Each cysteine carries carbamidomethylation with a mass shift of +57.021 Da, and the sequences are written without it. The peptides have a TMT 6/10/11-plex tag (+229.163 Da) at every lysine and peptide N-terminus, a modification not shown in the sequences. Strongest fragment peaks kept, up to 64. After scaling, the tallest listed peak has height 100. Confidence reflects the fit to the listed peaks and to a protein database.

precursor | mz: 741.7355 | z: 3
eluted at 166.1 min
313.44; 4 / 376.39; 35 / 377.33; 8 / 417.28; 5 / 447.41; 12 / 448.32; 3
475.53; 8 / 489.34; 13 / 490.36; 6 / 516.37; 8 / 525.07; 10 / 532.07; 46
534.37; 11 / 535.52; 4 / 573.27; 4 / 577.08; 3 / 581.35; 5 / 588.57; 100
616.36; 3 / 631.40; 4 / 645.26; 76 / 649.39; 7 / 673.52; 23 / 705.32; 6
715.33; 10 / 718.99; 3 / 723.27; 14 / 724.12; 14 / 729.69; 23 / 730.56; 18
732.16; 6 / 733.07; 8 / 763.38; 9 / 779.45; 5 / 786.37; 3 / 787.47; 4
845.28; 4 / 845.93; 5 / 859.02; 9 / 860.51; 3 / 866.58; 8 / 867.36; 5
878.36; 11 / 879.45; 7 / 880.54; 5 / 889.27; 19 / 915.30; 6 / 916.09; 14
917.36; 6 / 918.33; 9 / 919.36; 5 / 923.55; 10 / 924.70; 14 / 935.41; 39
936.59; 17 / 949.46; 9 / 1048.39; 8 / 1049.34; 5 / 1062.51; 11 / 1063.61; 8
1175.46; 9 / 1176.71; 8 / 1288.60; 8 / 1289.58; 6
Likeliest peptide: N(+0.98)DLGVGYLLLGDNDSAK [0.95]
Intensity explained: 70% | Source protein: Aspartyl/asparaginyl beta-hydroxylase (Asph, Q8BSY0) | Residues: 441-457 | Species: Mus musculus | Precursor neutral mass: 2222.185 Da | Order not shown by the fragments: N1-L3, G4-G6
Ion assignments:
313.44; 4 <unassigned> / 376.39; 35 <y1> / 377.33; 8 <y1 isotope> / 417.28; 5 <unassigned> / 447.41; 12 <y2> / 448.32; 3 <y2 isotope>
475.53; 8 <unassigned> / 489.34; 13 <unassigned> / 490.36; 6 <unassigned> / 516.37; 8 <unassigned> / 525.07; 10 <y8++> / 532.07; 46 <b8++>
534.37; 11 <y3> / 535.52; 4 <y3 isotope> / 573.27; 4 <b3> / 577.08; 3 <unassigned> / 581.35; 5 <y9++> / 588.57; 100 <b9++>
616.36; 3 <unassigned> / 631.40; 4 <y4-H2O> / 645.26; 76 <b10++> / 649.39; 7 <y4> / 673.52; 23 <b11++> / 705.32; 6 <unassigned>
715.33; 10 <unassigned> / 718.99; 3 <unassigned> / 723.27; 14 <unassigned> / 724.12; 14 <unassigned> / 729.69; 23 <unassigned> / 730.56; 18 <unassigned>
732.16; 6 <unassigned> / 733.07; 8 <unassigned> / 763.38; 9 <y5> / 779.45; 5 <unassigned> / 786.37; 3 <b6> / 787.47; 4 <unassigned>
845.28; 4 <unassigned> / 845.93; 5 <unassigned> / 859.02; 9 <unassigned> / 860.51; 3 <y6-H2O> / 866.58; 8 <unassigned> / 867.36; 5 <unassigned>
878.36; 11 <y6> / 879.45; 7 <y6 isotope> / 880.54; 5 <unassigned> / 889.27; 19 <b15++> / 915.30; 6 <unassigned> / 916.09; 14 <unassigned>
917.36; 6 <y7-H2O> / 918.33; 9 <y7-NH3> / 919.36; 5 <y7-NH3 isotope> / 923.55; 10 <unassigned> / 924.70; 14 <b16++> / 935.41; 39 <y7>
936.59; 17 <y7 isotope> / 949.46; 9 <b7> / 1048.39; 8 <y8> / 1049.34; 5 <y8 isotope> / 1062.51; 11 <b8> / 1063.61; 8 <b8 isotope>
1175.46; 9 <b9> / 1176.71; 8 <unassigned> / 1288.60; 8 <b10> / 1289.58; 6 <b10 isotope>

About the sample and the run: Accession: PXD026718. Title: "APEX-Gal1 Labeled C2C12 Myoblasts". Material from Mus musculus was analysed. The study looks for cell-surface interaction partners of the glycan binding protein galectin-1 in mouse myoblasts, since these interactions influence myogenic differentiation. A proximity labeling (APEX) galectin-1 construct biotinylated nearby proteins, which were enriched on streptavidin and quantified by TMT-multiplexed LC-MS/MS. Sample conditions: strain: C2C12; material: myoblast cells; treatment: APEX-galectin-1 proximity labeling; extract: streptavidin enrichment of biotinylated proteins. The peptides result from digestion with trypsin. Fragmentation by CID; spectra measured on Orbitrap Fusion. Expect fragment mass errors of up to 0.5 m/z.